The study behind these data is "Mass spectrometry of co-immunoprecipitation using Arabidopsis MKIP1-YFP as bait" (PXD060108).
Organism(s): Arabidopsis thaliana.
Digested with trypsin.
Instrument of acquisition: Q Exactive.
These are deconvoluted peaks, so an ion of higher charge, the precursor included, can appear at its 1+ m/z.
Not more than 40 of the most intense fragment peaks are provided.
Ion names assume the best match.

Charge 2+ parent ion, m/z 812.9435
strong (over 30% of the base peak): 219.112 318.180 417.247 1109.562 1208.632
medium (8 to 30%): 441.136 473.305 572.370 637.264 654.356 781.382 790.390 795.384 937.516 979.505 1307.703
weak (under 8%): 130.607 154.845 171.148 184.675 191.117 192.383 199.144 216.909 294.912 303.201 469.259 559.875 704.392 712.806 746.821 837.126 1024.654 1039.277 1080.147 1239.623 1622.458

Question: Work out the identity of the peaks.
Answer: 303.201 is y3 | 473.305 is y5 | 572.370 is y6 | 937.516 is y10 | 469.259 is y10++ | 1109.562 is y12 | 1208.632 is y13 | 1307.703 is y14 | 654.356 is y14++ | 219.112 is b2 | 318.180 is b3 | 417.247 is b4 | 191.117 is a2 | 171.148 is internal VV-CO | 199.144 is internal VV

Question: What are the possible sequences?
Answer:
1. AFVVVGDGNGHVGLGVK, almost certain

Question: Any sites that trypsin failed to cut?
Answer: No missed cleavages.

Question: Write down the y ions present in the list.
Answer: y3, y5, y6, y10, y12, y13 and y14.

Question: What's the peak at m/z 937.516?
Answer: At m/z 937.516 the ion is y10, which denotes the last 10 residues (GNGHVGLGVK), charge 1+.